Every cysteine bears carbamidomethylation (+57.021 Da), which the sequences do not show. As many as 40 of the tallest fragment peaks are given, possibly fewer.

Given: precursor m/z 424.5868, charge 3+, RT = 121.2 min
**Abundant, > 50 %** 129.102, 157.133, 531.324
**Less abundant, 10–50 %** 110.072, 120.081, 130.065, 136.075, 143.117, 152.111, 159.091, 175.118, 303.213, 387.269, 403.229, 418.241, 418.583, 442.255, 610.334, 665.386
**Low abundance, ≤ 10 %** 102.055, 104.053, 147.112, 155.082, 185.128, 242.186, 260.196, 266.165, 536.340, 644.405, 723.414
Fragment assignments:
102.055	a(1)
129.102	y(1)-H2O
147.112	y(1)
152.111	y(2)++
157.133	internal AL-CO
159.091	imm. W
185.128	internal AL
242.186	internal LK
266.165	y(4)++
303.213	y(2)
418.241	y(3)
418.583	parent-H2O+++
531.324	y(4)
536.340	y(8)++
610.334	b(5)-H2O
644.405	y(5)
723.414	b(6)-H2O
Leading candidate: EALKWILDRK (99%)
Molecular formula: C59H98N16O15
Monoisotopic mass: 1270.7398 Da
Precursor error: -0.9 ppm
Bonds covered: 6 of 9
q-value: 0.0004
Measured neutral mass: 1270.739 Da
Order not fixed by the main ion series: E1-A2, L3-W5

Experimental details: Organism: Pseudomonas putida KT2440. Sample conditions: strain: PaW85 (KT2440 isogenic); material: whole cells; genotype: wild type; medium: M9 glucose + casamino acids; time: mid-log phase. The digestion used trypsin. The experiment used LTQ Orbitrap XL as its mass spectrometer.